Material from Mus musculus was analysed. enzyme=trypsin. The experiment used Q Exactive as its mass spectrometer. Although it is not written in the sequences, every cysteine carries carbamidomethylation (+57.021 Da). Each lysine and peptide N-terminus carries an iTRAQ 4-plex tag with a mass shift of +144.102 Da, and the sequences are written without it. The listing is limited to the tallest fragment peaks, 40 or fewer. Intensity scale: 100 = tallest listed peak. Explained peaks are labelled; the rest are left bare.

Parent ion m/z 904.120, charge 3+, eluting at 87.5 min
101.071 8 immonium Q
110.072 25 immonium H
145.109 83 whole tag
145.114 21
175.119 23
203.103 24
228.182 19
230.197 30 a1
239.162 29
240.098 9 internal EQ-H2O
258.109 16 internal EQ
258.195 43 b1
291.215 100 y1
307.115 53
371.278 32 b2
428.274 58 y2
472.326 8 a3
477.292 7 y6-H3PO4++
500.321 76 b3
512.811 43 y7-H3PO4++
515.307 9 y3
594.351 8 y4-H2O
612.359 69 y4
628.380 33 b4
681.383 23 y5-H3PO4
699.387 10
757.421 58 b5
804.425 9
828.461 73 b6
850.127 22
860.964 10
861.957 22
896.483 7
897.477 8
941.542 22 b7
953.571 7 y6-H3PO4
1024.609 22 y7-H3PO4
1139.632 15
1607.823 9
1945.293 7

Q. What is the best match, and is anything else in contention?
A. LLEQEALM[Oxidation]EQQDAKS[Phospho]PSHK, probability 0.99

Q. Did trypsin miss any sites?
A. 1 left uncut: after K14.

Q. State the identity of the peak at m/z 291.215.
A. m/z 291.215: y1, the last residue (K), charge 1+.

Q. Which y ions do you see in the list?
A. y1, y2, y3 and y4.